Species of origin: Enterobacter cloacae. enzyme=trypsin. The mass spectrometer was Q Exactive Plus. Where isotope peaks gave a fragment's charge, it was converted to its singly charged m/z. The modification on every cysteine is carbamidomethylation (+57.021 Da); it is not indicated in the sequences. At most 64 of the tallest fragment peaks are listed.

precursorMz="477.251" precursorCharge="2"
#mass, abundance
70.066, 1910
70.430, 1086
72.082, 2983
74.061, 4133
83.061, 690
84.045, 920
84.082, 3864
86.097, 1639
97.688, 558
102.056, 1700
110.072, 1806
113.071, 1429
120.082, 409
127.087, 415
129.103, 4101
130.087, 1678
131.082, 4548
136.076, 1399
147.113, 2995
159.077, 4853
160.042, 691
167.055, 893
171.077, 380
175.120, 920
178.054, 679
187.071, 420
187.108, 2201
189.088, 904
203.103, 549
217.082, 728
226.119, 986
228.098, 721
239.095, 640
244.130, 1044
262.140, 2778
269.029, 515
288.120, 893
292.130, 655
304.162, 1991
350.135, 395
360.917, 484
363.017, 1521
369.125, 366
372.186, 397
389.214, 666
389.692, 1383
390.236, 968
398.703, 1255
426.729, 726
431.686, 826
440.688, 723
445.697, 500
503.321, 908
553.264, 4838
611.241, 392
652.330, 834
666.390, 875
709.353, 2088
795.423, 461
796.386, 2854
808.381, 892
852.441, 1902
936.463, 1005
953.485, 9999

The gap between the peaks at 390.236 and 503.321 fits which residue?
Peak-to-peak difference 113.085; matches leucine or isoleucine (L/I), residue mass 113.084.

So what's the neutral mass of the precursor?
Neutral mass = 2 × (m/z − 1.00728) = 952.487 Da.

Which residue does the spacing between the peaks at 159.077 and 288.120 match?
Between the peaks lies a gap of 129.043, matching glutamate (E), for which the residue mass is 129.043.

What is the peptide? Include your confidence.
TGEYIKDK (confidence 99%)

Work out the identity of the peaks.
74.061 a1 | 84.045 imm E-H2O | 84.082 imm K-NH3 | 86.097 imm L/I | 102.056 imm E | 129.103 y1-H2O | 130.087 y1-NH3 | 131.082 a2 | 136.076 imm Y | 147.113 y1 | 159.077 b2 | 244.130 y2-H2O | 262.140 y2 | 288.120 b3 | 350.135 internal GEY | 389.214 y6-H2O^2 | 390.236 y3 | 426.729 y7^2 | 503.321 y4 | 666.390 y5 | 795.423 y6 | 852.441 y7